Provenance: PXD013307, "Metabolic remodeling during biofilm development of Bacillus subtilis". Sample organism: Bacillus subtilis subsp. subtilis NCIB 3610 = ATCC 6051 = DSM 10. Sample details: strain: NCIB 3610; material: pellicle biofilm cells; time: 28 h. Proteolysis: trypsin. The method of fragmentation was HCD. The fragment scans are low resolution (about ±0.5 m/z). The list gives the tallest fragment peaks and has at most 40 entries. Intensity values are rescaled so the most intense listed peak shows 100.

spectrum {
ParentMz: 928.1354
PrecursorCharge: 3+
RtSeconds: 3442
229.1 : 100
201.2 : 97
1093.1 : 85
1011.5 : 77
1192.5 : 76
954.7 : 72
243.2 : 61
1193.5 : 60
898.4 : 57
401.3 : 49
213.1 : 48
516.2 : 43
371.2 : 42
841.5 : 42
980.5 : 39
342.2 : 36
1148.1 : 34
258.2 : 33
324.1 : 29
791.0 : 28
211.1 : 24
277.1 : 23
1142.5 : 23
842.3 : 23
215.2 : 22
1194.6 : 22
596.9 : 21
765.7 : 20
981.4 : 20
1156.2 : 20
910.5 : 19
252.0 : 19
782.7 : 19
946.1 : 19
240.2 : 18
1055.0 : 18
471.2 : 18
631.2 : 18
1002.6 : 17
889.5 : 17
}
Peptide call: EVLEQYLLLTHNHPDYWDDLLR 99%
Mods: none; Molecular formula: C128H188N32O38; Calculated monoisotopic mass: 2781.3762 Da; Precursor error: +2.9 ppm; Matched intensity: 60%; Bonds covered: 13 of 21; Protein: HTH-type transcriptional regulator CitR (citR, P39127); Protein positions: 185-206; Taxon: Bacillus subtilis; Neutral mass: 2781.384 Da
Fragment assignments: a2 or y3^2+ (201.2) | b2-18 (211.1) | b2 (229.1) | b3-18 (324.1) | b3 (342.2) | y3 (401.3) | b4 (471.2) | y4 (516.2) | y9^2+ (596.9) | y5 (631.2) | y12^2+ (791.0) | y13^2+ (841.5) | y14^2+ (898.4) | y15^2+ (954.7) | y7 (980.5) | y7 M+1 (981.4) | y16^2+ (1011.5) | y9 (1192.5) | y9 M+1 (1193.5)